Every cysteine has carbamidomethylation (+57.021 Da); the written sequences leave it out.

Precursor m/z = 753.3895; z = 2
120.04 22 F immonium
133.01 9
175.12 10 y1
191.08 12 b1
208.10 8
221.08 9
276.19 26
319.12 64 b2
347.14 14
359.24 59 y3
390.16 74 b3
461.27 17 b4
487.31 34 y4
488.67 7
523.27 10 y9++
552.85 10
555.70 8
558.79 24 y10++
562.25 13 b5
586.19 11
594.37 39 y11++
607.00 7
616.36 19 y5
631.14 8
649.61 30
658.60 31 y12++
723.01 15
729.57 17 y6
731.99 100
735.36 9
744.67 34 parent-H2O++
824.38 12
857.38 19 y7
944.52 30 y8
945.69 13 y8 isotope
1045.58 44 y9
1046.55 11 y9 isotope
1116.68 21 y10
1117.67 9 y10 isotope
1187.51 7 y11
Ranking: {"[Carbamyl]-FQAATSQLEKPSR": 0.90}
Theoretical neutral mass: 1504.7634 Da
Share of listed intensity explained: 69%
Backbone bonds with an ion: 11 of 12
Residues the ladder does not order: P11-S12

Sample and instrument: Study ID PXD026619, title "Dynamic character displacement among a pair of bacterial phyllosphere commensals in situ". The study's record names Rhizobium sp. Leaf68 and Sphingomonas sp. Leaf257. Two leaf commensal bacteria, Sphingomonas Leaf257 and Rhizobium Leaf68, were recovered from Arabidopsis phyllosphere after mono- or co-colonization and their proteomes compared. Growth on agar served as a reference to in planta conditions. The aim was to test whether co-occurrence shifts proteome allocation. Digestion enzyme: trypsin. Spectra were recorded on Orbitrap Fusion using HCD fragmentation. MS2 resolution: low (0.5 m/z tolerance).